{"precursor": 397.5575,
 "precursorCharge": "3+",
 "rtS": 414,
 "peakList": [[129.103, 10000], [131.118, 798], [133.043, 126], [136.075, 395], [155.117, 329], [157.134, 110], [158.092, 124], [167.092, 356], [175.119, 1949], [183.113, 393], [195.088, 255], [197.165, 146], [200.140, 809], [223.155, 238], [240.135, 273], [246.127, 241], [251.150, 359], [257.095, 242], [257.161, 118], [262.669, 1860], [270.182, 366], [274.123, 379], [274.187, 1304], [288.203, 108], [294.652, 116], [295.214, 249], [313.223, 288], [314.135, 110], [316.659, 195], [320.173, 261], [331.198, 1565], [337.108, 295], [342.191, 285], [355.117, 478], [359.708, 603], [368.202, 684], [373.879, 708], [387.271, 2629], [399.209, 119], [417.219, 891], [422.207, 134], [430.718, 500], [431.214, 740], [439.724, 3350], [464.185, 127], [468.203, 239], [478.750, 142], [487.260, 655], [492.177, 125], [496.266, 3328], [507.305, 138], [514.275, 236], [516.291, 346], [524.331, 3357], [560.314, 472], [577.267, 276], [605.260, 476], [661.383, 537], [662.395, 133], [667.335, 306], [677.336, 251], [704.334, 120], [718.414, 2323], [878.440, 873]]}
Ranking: {"AKLC(+57.02)GHHLVR": "99%"}
PTMs: carbamidomethylation on C4
Theoretical neutral mass: 1189.6502 Da
Explained intensity: 62%
Bonds covered: 9 of 9
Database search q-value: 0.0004
Species: Mus musculus
Residues the ladder does not order: none
Assignments:
- 133.043: imm. C(cam)
- 158.092: y1-NH3
- 167.092: internal GH-CO
- 175.119: y1
- 183.113: b2-NH3
- 195.088: internal GH
- 200.140: b2
- 223.155: internal HL-CO
- 246.127: internal LC(+57.02)-CO
- 251.150: internal HL
- 257.161: y2-NH3
- 262.669: y4^2
- 274.123: internal LC(+57.02)
- 274.187: y2
- 295.214: b3-H2O
- 313.223: b3
- 331.198: y5^2
- 355.117: internal C(+57.02)GH
- 359.708: y6^2
- 373.879: y9^3
- 387.271: y3
- 431.214: y7-NH3^2
- 439.724: y7^2
- 468.203: internal LC(+57.02)GH
- 492.177: internal C(+57.02)GHH
- 496.266: y8^2
- 507.305: y4-NH3
- 524.331: y4
- 560.314: y9^2
- 661.383: y5
- 667.335: b6
- 718.414: y6
- 878.440: y7

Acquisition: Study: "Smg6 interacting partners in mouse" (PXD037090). Sample from Mus musculus. enzyme=trypsin. The peptide ions were fragmented by HCD; the mass spectrometer was LTQ Orbitrap Elite.